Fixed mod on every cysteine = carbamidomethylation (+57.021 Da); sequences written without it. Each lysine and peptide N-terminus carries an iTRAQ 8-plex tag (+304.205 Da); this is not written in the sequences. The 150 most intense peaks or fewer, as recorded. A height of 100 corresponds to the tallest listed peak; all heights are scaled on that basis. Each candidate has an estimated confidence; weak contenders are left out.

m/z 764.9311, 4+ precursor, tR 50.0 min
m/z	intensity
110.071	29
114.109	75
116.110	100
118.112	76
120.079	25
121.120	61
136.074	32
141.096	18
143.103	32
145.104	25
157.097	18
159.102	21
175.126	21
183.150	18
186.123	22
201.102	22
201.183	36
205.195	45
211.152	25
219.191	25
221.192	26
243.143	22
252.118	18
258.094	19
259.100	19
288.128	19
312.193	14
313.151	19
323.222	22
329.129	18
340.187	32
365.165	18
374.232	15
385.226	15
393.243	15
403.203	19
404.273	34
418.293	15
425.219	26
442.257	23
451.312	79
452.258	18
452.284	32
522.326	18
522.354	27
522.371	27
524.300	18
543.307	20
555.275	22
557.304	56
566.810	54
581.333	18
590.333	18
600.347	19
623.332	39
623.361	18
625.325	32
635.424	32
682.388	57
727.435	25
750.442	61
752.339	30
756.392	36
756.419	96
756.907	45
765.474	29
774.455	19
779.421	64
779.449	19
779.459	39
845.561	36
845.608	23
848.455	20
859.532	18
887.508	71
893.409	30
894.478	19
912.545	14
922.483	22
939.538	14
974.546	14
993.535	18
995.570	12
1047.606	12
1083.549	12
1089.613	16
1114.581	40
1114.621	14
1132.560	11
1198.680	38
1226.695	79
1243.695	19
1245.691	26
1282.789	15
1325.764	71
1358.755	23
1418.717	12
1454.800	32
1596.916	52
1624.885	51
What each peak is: y1+ at 451.312 | y2+ at 522.354 | y3+ at 682.388 | y4+ at 779.449 | y5+ at 894.478 | y6+ at 993.535 | b1+ at 452.284 | b4+ at 750.442 | b5+ at 887.508 | b7++ at 557.304 | b8+ at 1226.695 | b9+ at 1325.764 | b10+ at 1454.800 | b11++ at 756.419 | b12+ at 1624.885 | a12+ at 1596.916 | int(PCA) at 329.129 | int(PEL) at 340.187 | int(PELVEG) at 625.325 | immonium H at 110.071 | reporter at 114.109 | reporter at 116.110 | reporter at 118.112 | reporter at 121.120
Sequence: FALNHPELVEGLVLINVDPCAK
Chance of being right: 0.99
Calculated mass: 3055.6990 Da | Error: -1.2 ppm | Bond coverage: 15 of 21 | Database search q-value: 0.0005 | Protein: N-myc downstream-regulated gene 3 protein (NDRG3, A0ABI8ADY8) | Protein's organism: Felis catus | Precursor neutral mass: 3055.695 Da

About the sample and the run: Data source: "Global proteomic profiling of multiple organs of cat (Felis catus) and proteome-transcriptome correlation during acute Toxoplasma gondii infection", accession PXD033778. Sample from Felis catus. Conditions of this sample: time: 7 days post-infection. Protein cleavage by trypsin. The instrument used was TripleTOF 5600.